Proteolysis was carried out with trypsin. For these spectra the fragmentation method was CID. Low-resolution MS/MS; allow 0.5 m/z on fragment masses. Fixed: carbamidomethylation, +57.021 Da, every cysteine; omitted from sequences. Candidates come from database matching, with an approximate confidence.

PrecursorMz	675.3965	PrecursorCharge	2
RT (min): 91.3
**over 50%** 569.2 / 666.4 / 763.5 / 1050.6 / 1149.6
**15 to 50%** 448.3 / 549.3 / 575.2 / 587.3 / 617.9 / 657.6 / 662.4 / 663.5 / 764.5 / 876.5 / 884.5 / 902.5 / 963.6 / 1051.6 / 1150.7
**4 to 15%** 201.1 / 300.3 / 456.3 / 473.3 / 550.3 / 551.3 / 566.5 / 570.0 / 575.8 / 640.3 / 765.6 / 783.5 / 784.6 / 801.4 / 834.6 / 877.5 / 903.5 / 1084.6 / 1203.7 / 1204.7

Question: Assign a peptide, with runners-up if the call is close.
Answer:
#1 TVVSSLTITSLTK (prob. 0.99)

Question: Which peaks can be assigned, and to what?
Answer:
* 201.1 = b2
* 300.3 = b3
* 448.3 = y4
* 456.3 = b5-H2O
* 473.3 = y9-H2O^2
* 549.3 = y5
* 550.3 = y5 13C
* 566.5 = y11-H2O^2
* 575.2 = y11^2
* 587.3 = b6
* 662.4 = y6
* 666.4 = prec-H2O^2
* 763.5 = y7
* 764.5 = y7 13C
* 783.5 = b8-H2O
* 801.4 = b8
* 876.5 = y8
* 877.5 = y8 13C
* 884.5 = b9-H2O
* 902.5 = b9
* 903.5 = b9 13C
* 963.6 = y9
* 1050.6 = y10
* 1051.6 = y10 13C
* 1084.6 = b11-H2O
* 1149.6 = y11
* 1150.7 = y11 13C
* 1203.7 = b12
* 1204.7 = b12 13C